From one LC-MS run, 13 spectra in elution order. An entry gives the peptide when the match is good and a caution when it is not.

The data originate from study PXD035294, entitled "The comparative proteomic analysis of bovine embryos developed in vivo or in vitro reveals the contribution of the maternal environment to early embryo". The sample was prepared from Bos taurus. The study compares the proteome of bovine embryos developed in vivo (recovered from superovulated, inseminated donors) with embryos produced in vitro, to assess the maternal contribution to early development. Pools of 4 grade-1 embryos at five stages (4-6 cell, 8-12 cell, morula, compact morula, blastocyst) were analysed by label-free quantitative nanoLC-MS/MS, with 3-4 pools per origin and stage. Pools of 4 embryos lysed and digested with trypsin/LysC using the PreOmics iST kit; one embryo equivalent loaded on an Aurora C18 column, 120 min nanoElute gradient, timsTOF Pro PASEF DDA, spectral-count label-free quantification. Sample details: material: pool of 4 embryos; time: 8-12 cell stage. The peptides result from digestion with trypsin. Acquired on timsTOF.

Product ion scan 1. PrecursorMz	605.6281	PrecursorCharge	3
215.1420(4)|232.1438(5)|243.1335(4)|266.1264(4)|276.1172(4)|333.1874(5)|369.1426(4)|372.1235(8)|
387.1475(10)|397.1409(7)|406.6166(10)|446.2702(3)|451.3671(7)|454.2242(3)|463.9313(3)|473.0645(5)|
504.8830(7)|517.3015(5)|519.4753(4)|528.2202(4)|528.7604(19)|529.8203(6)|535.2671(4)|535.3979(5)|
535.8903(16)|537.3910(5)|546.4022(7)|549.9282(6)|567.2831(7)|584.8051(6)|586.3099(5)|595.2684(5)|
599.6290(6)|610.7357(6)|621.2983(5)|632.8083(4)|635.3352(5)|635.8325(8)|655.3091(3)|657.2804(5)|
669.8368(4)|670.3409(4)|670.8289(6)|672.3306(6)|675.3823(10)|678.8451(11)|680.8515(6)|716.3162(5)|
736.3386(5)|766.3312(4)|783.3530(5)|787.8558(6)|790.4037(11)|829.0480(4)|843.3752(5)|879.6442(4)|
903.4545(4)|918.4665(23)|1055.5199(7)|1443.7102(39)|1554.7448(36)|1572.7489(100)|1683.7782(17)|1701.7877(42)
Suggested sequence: LEESSTIHQDQTLTGR (firm)
Monoisotopic mass: 1813.8806 Da | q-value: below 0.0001 | Precursor neutral mass: 1813.862 Da
Peak annotations:
a_2	215.1420
y_2	232.1438
b_2	243.1335
internal HQ	266.1264
internal SST	276.1172
y_3	333.1874
y_4	446.2702
b_5-H2O	528.2202
y_10++	584.8051
precursor-H2O+++	599.6290
y_11++	635.3352
y_12-H2O++	669.8368
y_12-NH3++	670.3409
y_6	675.3823
y_12++	678.8451
y_7	790.4037
y_8	918.4665
y_9	1055.5199
y_13	1443.7102
y_14-H2O	1554.7448
y_14	1572.7489
y_15-H2O	1683.7782
y_15	1701.7877

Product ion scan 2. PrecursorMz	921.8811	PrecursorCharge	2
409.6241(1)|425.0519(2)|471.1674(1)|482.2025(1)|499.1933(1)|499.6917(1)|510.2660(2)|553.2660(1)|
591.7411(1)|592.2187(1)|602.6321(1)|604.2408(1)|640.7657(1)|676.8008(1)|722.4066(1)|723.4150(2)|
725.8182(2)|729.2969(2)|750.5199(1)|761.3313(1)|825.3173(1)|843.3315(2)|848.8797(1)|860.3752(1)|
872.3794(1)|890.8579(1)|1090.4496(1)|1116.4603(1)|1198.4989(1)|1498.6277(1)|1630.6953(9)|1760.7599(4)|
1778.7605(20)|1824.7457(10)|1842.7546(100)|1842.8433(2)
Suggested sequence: EQSHVM(ox)DVM(ox)EDSFTR (good)
Monoisotopic mass: 1841.7560 Da | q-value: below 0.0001 | Precursor neutral mass: 1841.748 Da
Peak annotations:
b_4	482.2025
y_4	510.2660
b_7-H2O	825.3173
b_7	843.3315
y_10-CH4SO	1198.4989
y_12	1498.6277
precursor	1842.7546

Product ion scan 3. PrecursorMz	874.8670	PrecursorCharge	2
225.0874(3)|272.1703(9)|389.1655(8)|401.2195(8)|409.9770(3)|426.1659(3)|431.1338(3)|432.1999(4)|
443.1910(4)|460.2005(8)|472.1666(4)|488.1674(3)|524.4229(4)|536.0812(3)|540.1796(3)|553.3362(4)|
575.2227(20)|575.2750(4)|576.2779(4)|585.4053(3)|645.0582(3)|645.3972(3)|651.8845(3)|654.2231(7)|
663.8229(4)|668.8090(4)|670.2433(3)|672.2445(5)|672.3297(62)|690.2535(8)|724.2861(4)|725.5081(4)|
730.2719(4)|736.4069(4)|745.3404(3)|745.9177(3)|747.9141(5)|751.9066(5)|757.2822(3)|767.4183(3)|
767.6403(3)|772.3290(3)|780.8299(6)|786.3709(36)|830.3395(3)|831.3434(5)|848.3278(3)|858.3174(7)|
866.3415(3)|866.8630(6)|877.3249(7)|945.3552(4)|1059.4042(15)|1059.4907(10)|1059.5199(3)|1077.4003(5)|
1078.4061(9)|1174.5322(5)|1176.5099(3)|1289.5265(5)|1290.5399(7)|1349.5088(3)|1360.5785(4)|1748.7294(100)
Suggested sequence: STAEADDWSNPSSEPR (firm)
Monoisotopic mass: 1747.7285 Da | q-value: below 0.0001 | Precursor neutral mass: 1747.719 Da
Peak annotations:
y_2	272.1703
b_4	389.1655
y_3	401.2195
b_5	460.2005
b_6	575.2227
y_5	575.2750
b_7-H2O	672.2445
y_6	672.3297
b_7	690.2535
y_14-NH3++	772.3290
y_14++	780.8299
y_7	786.3709
y_15++	831.3434
b_8-H2O	858.3174
precursor-NH3++	866.3415
b_9-H2O	945.3552
b_10-H2O	1059.4042
y_9	1059.4907
b_10	1077.4003
y_10	1174.5322
y_11	1289.5265
y_11 isotope	1290.5399
y_12	1360.5785
precursor	1748.7294

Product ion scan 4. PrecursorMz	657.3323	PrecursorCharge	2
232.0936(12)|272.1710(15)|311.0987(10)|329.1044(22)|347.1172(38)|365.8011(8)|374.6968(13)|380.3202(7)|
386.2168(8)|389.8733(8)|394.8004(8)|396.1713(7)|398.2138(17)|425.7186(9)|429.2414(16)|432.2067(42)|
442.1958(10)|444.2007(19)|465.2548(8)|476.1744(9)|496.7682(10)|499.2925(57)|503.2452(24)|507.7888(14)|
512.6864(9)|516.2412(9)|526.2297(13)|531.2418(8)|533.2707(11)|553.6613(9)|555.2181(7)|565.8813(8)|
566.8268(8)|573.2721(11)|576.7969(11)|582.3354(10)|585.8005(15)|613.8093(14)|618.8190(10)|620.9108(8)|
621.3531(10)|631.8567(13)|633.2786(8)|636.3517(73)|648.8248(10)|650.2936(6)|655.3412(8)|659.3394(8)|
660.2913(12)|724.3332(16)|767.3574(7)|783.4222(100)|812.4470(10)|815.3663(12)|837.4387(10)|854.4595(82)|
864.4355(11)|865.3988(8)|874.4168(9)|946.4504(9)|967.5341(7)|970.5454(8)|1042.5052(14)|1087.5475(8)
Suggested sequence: SGSDIAFHLNPR (firm)
Monoisotopic mass: 1312.6524 Da | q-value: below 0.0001 | Precursor neutral mass: 1312.650 Da
Peak annotations:
b_3	232.0936
y_2	272.1710
b_4-H2O	329.1044
b_4	347.1172
y_3	386.2168
internal FHL	398.2138
b_5-H2O	442.1958
y_4	499.2925
a_6	503.2452
b_6	531.2418
y_9-NH3++	533.2707
y_10-NH3++	576.7969
y_11++	613.8093
y_5	636.3517
precursor-NH3++	648.8248
b_7-H2O	660.2913
y_6	783.4222
b_8	815.3663
y_7-NH3	837.4387
y_7	854.4595
y_8	967.5341
b_10	1042.5052

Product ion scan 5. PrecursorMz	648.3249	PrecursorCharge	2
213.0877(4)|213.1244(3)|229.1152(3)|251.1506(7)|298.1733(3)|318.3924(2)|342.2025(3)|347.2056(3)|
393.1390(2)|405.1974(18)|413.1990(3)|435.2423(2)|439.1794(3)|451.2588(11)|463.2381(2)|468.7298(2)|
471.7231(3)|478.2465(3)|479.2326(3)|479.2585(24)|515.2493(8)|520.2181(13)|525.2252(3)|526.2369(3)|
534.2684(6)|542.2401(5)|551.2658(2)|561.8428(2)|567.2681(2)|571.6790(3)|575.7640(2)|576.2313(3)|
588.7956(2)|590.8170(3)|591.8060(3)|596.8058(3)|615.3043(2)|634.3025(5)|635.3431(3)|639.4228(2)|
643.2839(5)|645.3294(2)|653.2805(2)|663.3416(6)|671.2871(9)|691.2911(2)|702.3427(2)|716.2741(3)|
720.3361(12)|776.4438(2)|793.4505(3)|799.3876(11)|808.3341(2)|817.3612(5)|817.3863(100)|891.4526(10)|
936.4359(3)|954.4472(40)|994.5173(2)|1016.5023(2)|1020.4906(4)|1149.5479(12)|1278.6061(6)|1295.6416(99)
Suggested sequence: DLLHPSLDEEK (firm)
Monoisotopic mass: 1294.6405 Da | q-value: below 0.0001 | Precursor neutral mass: 1294.635 Da
Peak annotations:
b_2	229.1152
internal LH	251.1506
internal PSL	298.1733
b_3	342.2025
y_3	405.1974
internal PSLD	413.1990
y_8-H2O++	468.7298
b_4	479.2585
y_4	520.2181
y_9++	534.2684
internal PSLDE	542.2401
y_10++	590.8170
y_5-H2O	615.3043
a_6	635.3431
b_6-H2O	645.3294
b_6	663.3416
internal PSLDEE	671.2871
y_6	720.3361
y_7-H2O	799.3876
y_7	817.3863
b_8	891.4526
y_8-H2O	936.4359
y_8	954.4472
b_9	1020.4906
b_10	1149.5479
precursor	1295.6416

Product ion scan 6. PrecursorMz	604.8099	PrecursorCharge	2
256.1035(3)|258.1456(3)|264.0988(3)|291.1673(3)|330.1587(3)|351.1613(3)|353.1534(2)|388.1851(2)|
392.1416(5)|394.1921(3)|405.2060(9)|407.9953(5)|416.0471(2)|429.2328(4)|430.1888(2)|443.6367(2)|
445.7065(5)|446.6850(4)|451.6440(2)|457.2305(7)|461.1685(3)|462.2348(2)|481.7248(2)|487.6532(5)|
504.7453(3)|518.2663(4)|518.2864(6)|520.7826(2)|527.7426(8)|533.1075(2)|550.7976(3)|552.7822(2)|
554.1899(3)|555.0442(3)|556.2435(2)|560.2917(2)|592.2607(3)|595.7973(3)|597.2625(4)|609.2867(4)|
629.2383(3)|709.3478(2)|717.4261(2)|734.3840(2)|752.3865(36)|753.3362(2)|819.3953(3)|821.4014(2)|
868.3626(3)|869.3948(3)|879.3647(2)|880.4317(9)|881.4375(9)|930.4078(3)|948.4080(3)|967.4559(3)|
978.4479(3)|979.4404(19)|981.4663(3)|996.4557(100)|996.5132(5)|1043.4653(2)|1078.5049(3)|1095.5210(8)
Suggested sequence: LVDEFSLNSGK (firm)
Monoisotopic mass: 1207.6085 Da | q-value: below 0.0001 | Precursor neutral mass: 1207.605 Da
Peak annotations:
y_3	291.1673
y_4-NH3	388.1851
internal DEF	392.1416
y_4	405.2060
a_4	429.2328
b_4	457.2305
internal FSLN	462.2348
y_5	518.2864
precursor-H2O++	595.7973
y_7-H2O	734.3840
y_7	752.3865
y_8	881.4375
y_9-H2O	978.4479
y_9-NH3	979.4404
y_9	996.4557
y_10-NH3	1078.5049
y_10	1095.5210

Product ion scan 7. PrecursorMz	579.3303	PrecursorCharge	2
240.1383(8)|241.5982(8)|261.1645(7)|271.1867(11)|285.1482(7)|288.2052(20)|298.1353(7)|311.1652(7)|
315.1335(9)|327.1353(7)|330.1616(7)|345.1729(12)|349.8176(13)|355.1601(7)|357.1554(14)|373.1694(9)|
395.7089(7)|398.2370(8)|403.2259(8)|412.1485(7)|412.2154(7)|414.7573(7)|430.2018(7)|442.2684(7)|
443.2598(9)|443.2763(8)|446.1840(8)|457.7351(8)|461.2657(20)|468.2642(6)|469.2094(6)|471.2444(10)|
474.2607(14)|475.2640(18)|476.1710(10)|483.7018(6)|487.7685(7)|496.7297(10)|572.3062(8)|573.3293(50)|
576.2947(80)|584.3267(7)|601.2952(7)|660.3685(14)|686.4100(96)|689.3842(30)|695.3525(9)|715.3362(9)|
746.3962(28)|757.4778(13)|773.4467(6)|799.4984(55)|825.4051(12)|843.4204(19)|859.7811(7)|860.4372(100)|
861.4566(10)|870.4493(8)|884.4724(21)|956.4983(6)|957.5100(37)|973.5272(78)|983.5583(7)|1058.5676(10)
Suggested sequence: AILNGIDSINK (firm)
Monoisotopic mass: 1156.6452 Da | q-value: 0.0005 | Precursor neutral mass: 1156.646 Da
Peak annotations:
internal GIDS	373.1694
internal ILNG	398.2370
y_4-H2O	443.2598
y_4	461.2657
y_5	576.2947
y_6	689.3842
y_7	746.3962
y_8-NH3	843.4204
y_8	860.4372
y_9-NH3	956.4983
y_9	973.5272
Probably mixed in: NGGQILVADLR/2 at m/z 578.33, with y_3 403.2259, y_4 474.2607, y_5 573.3293, y_6 686.4100, y_7 799.4984

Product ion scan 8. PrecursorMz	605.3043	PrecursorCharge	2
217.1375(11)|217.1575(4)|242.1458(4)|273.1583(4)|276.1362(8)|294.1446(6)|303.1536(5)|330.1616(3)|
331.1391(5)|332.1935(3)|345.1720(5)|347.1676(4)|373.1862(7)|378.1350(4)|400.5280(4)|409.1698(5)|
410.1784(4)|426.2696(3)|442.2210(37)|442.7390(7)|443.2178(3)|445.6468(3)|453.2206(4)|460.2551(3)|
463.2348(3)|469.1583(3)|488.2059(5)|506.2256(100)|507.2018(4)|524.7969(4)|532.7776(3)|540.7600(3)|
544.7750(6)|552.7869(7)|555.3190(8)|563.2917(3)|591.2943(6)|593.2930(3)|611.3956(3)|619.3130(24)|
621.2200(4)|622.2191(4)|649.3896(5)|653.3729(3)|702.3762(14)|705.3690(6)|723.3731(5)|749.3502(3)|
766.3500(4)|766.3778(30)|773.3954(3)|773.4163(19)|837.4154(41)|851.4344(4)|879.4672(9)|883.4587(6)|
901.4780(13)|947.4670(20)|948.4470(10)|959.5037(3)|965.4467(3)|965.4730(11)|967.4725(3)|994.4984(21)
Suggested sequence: MLQAFLPDM(ox)K (firm)
Monoisotopic mass: 1208.5934 Da | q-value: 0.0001 | Precursor neutral mass: 1208.594 Da
Peak annotations:
a_2	217.1375
y_2-H2O	276.1362
y_2	294.1446
internal AFL	332.1935
internal QAF	347.1676
b_3	373.1862
y_3	409.1698
internal LQAF	460.2551
y_4	506.2256
b_5	591.2943
y_5	619.3130
y_6-CH4SO	702.3762
y_6-NH3	749.3502
y_6	766.3778
y_7-CH4SO	773.4163
y_7	837.4154
y_8-CH4SO	901.4780
y_8-H2O	947.4670
y_8-NH3	948.4470
y_8	965.4730

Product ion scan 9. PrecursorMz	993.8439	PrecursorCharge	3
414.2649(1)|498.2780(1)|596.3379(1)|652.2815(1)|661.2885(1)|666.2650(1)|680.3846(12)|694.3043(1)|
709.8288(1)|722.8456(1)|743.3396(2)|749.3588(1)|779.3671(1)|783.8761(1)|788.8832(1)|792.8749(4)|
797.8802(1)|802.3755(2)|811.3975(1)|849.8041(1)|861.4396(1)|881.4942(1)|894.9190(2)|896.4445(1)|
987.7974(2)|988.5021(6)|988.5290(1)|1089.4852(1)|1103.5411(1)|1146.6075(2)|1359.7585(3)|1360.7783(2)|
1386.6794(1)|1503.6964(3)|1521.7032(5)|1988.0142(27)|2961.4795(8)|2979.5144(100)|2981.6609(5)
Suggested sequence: QKGDTSASTTAGDTLSVPAPVVQHEELIK (tentative)
Precursor neutral mass: 2978.510 Da
Peak annotations:
y_8++	498.2780
y_10++	596.3379
b_14-H2O++	652.2815
b_14++	661.2885
y_12++	680.3846
b_17-NH3++	802.3755
b_19++	894.9190
y_22++	1146.6075
y_12	1359.7585
b_16-H2O	1503.6964
b_16	1521.7032
precursor	2979.5144

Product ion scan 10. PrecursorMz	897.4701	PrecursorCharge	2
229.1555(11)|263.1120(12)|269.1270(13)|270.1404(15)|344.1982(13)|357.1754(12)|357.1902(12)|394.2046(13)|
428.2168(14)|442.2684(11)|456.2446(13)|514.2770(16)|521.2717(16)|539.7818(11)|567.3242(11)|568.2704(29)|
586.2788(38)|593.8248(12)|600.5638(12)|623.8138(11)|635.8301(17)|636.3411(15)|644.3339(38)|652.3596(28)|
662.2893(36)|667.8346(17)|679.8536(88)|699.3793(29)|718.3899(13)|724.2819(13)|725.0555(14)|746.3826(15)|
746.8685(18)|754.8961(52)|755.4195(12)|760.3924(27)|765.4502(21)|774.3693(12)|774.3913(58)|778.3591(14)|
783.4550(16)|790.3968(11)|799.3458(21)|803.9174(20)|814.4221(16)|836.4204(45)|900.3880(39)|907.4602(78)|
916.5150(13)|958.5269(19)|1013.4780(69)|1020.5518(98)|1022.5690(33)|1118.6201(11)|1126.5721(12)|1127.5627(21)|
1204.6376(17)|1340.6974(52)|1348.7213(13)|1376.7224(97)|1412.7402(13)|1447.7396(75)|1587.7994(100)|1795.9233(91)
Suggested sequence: DISQVGHVALPSTAAASLG (good)
Monoisotopic mass: 1792.9319 Da | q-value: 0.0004 | Precursor neutral mass: 1792.926 Da
Peak annotations:
internal PSTA	357.1754
internal PSTAA	428.2168
b_12-H2O++	593.8248
b_13-H2O++	644.3339
b_14-H2O++	679.8536
y_9	774.3913
b_8	836.4204
b_9	907.4602
y_11	958.5269
b_10	1020.5518
b_12	1204.6376
a_14	1348.7213
b_14	1376.7224
b_15	1447.7396
b_17-H2O	1587.7994

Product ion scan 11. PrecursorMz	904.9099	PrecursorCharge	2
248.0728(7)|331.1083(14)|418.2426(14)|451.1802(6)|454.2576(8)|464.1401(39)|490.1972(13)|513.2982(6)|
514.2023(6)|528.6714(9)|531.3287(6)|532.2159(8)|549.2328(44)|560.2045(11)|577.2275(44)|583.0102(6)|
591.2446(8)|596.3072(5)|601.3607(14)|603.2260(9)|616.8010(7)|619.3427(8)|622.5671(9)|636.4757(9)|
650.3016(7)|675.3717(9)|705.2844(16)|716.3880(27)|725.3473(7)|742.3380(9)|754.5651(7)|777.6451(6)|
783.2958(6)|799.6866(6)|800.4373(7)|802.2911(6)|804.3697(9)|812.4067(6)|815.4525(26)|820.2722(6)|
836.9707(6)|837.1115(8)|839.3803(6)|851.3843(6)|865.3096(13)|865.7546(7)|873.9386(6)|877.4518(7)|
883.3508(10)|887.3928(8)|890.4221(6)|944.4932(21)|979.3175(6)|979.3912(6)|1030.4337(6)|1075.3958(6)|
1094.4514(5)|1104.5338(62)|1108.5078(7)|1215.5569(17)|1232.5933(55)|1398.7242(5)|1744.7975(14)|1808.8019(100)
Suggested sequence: NSM(ox)DIQC(cam)EVDALLER (firm)
Monoisotopic mass: 1807.8080 Da | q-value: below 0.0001 | Precursor neutral mass: 1807.805 Da
Peak annotations:
b_3-H2O	331.1083
b_4	464.1401
y_4-NH3	513.2982
a_5	549.2328
b_5-NH3	560.2045
b_5	577.2275
y_5	601.3607
y_10++	616.8010
b_6	705.2844
y_6	716.3880
y_13++	804.3697
y_7	815.4525
y_14-NH3++	839.3803
b_7	865.3096
y_8	944.4932
b_9-H2O	1075.3958
y_9	1104.5338
y_10-NH3	1215.5569
y_10	1232.5933
precursor	1808.8019

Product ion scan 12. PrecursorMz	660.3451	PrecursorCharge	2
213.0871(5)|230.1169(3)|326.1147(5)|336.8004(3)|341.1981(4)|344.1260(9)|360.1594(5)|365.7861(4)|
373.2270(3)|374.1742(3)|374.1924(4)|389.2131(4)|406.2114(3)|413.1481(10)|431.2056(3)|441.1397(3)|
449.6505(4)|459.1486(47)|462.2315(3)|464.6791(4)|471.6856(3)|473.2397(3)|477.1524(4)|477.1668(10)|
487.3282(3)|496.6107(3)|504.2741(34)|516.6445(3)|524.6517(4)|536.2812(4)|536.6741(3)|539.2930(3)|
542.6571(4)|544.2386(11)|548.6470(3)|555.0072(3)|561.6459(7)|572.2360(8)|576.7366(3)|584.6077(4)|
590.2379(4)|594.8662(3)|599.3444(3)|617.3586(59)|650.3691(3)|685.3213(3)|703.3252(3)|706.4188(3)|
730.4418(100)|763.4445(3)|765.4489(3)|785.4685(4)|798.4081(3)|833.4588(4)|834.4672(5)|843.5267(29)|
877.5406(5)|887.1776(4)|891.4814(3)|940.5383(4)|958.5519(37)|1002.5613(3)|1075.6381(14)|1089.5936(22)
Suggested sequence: ETMDILLEISR (firm)
Monoisotopic mass: 1318.6803 Da | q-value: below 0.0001 | Precursor neutral mass: 1318.676 Da
Peak annotations:
b_2-H2O	213.0871
b_3-H2O	344.1260
internal MDI	360.1594
b_4-H2O	459.1486
internal MDIL	473.2397
b_4	477.1668
y_4	504.2741
b_5-H2O	572.2360
y_5-H2O	599.3444
y_5	617.3586
b_6-H2O	685.3213
b_6	703.3252
y_6	730.4418
b_7-H2O	798.4081
y_7	843.5267
y_8-H2O	940.5383
y_8	958.5519
y_9	1089.5936

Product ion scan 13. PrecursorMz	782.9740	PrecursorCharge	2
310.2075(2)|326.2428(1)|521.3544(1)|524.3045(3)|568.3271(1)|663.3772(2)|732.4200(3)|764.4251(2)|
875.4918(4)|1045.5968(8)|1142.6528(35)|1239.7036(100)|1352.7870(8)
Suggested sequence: LVLPPPALTAAGVFAK (good)
Monoisotopic mass: 1563.9389 Da | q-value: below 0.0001 | Precursor neutral mass: 1563.933 Da
Peak annotations:
b_3	326.2428
y_7	663.3772
y_8	764.4251
y_11	1045.5968
y_12	1142.6528
y_13	1239.7036
y_14	1352.7870